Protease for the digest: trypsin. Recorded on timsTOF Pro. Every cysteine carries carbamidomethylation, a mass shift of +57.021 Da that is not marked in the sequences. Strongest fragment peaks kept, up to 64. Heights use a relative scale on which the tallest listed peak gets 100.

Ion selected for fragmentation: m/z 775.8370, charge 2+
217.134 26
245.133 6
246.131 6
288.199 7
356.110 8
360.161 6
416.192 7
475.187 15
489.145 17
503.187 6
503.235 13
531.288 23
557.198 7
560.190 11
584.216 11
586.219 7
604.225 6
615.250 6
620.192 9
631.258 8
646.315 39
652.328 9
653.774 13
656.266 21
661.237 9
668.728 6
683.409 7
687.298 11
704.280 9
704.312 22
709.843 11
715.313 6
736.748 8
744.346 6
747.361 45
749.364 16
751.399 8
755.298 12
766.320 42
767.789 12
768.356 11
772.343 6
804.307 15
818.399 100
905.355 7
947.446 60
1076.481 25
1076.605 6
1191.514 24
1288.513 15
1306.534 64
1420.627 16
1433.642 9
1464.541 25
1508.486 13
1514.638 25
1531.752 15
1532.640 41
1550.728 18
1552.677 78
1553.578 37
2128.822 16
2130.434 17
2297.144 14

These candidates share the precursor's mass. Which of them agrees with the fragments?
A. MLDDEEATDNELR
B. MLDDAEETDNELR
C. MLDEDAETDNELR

Candidate A. Match counts for b and y ions: 16 for A, 14 for B and 13 for C.

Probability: 99%
Marked peaks:
217.134  a2
245.133  b2
288.199  y2
360.161  b3
475.187  b4
489.145  internal DDEE
531.288  y4
586.219  b5-H2O
604.225  b5
646.315  y5
653.774  y11²⁺
747.361  y6
804.307  b7
818.399  y7
905.355  b8
947.446  y8
1076.481  y9
1191.514  y10
1288.513  y11-H2O
1306.534  y11